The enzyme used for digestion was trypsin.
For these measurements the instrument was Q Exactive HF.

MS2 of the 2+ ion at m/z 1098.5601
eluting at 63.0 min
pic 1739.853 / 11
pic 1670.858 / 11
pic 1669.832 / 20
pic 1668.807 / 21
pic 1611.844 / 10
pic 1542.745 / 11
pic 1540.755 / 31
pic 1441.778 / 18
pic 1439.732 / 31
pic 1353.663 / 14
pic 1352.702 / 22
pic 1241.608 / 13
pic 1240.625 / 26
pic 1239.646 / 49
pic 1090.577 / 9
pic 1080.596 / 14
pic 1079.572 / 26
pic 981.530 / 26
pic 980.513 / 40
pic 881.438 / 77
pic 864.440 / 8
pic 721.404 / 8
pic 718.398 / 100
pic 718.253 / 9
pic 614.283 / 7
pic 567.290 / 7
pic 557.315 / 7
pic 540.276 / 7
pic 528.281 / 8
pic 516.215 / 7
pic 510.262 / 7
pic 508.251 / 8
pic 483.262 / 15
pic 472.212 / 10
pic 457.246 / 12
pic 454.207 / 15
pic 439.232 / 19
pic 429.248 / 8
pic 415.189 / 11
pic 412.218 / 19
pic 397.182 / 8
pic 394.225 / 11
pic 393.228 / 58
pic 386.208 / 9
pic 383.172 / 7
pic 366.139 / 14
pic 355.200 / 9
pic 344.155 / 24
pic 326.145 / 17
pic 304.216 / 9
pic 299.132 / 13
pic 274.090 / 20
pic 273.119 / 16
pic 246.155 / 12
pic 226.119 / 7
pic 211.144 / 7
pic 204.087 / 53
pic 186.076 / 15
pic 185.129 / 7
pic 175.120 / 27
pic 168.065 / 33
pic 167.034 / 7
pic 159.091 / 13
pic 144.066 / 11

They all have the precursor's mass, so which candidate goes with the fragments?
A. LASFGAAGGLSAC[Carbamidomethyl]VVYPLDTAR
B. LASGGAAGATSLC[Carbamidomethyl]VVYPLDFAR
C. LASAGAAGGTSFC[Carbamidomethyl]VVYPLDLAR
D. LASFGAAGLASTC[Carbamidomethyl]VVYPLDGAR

The answer is B, LASGGAAGATSLC[Carbamidomethyl]VVYPLDFAR.

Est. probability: 0.99
Fragment matches: 175.120 (y1), 246.155 (y2), 393.228 (y3), 508.251 (y4), 718.398 (y6), 881.438 (y7), 980.513 (y8), 1079.572 (y9), 1352.702 (y11), 1439.732 (y12), 1540.755 (y13), 1611.844 (y14), 1739.853 (y16), 185.129 (b2), 386.208 (b5), 457.246 (b6), 528.281 (b7), 864.440 (y7-NH3), 439.232 (b6-H2O), 510.262 (b7-H2O), 567.290 (b8-H2O), 1670.858 (b18-H2O), 429.248 (a6), 211.144 (internal-PL), 273.119 (internal-ASGG)